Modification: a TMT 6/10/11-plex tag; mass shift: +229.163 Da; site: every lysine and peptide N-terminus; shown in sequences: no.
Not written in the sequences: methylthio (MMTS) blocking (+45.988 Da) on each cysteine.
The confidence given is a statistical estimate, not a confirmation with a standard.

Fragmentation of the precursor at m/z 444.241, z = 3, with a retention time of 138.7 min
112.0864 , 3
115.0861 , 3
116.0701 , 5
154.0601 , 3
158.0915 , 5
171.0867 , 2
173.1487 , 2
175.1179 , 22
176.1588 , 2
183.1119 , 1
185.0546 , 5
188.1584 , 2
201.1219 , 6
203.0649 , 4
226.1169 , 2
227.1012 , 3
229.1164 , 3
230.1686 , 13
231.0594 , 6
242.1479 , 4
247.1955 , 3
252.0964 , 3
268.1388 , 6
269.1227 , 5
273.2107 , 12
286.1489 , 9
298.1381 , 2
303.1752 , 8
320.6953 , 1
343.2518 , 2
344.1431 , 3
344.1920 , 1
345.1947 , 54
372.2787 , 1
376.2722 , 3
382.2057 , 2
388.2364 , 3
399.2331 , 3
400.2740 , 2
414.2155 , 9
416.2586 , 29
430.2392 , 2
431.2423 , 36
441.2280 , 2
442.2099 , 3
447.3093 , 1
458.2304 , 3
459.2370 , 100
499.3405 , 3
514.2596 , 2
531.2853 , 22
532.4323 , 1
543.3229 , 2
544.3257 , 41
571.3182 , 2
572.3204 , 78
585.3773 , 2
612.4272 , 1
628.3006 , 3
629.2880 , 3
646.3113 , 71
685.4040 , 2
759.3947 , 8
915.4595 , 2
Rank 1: DNLIDDLQR
Confidence in the match: near certain, 99%
Alternatives: none found
Explained intensity: 84%
Measured neutral mass: 1329.701 Da
Residues whose order the peaks leave open: none
Assignments:
  175.1179 y1
  303.1752 y2
  416.2586 y3
  531.2853 y4
  646.3113 y5
  759.3947 y6
  345.1947 b1
  459.2370 b2
  572.3204 b3
  685.4040 b4
  915.4595 b6
  158.0915 y1-NH3
  286.1489 y2-NH3
  399.2331 y3-NH3
  514.2596 y4-NH3
  628.3006 y5-H2O
  629.2880 y5-NH3
  441.2280 b2-H2O
  442.2099 b2-NH3
  431.2423 a2
  544.3257 a3
  201.1219 internal ID-CO
  203.0649 internal DD-CO
  229.1164 internal ID
  231.0594 internal DD
  242.1479 internal LQ
  344.1431 internal IDD
  112.0864 imm. R-NH3
  230.1686 whole tag

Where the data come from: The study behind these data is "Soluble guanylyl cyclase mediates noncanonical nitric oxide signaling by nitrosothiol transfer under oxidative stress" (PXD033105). Organisms in this study: Mus musculus and Rattus norvegicus. Digestion protease: trypsin. The measurements were made on Q Exactive HF.